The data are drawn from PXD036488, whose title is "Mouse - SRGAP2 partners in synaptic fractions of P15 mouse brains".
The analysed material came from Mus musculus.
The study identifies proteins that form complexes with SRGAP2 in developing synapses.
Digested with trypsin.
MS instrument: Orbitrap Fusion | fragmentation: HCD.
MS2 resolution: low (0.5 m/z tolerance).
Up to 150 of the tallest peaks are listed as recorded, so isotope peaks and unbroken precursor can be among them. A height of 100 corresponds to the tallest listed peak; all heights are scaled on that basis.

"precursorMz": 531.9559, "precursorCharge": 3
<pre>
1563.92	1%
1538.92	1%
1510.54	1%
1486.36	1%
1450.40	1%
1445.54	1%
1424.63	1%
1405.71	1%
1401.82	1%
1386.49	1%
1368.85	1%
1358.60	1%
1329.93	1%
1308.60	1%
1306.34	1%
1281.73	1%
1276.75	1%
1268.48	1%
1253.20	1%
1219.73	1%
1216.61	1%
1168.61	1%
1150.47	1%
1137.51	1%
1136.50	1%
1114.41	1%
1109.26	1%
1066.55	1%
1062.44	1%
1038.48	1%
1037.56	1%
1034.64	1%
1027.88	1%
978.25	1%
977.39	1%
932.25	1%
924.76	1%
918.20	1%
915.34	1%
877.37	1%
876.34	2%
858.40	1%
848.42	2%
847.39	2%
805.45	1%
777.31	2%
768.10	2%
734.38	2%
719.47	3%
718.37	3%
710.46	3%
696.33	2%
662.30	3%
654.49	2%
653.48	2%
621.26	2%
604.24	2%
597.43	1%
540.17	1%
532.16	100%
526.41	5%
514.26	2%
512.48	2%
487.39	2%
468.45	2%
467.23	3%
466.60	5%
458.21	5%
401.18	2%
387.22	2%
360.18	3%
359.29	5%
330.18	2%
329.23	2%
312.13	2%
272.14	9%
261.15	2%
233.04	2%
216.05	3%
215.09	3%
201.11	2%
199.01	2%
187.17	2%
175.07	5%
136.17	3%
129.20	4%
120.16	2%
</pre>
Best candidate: REDRFLDFQVLR
Assignment confidence: secure, 99%
Elemental formula: C71H112N22O20
Theoretical neutral mass: 1592.8423 Da
Precursor mass error: +2.2 ppm
Explained intensity: 14%
Protein: Melanoma-associated antigen E1 (Magee1, Q6PCZ4)
Residues: 420-431
Protein's organism: Mus musculus
Residues the ladder does not order: R1-D3, F5-L6, F8-Q9, V10-L11
Fragment annotation:
| m/z | ion |
|---|---|
| 120.16 | immonium F |
| 129.20 | a1 |
| 175.07 | y1 |
| 201.11 | b3(2+) |
| 387.22 | y3 |
| 401.18 | b3 |
| 466.60 | b7(2+) |
| 597.43 | y9(2+) |
| 604.24 | b9(2+) |
| 662.30 | y5 |
| 777.31 | y6 |
| 915.34 | b7-17 |
| 932.25 | b7 |
| 1037.56 | y8 |
| 1062.44 | b8-17 |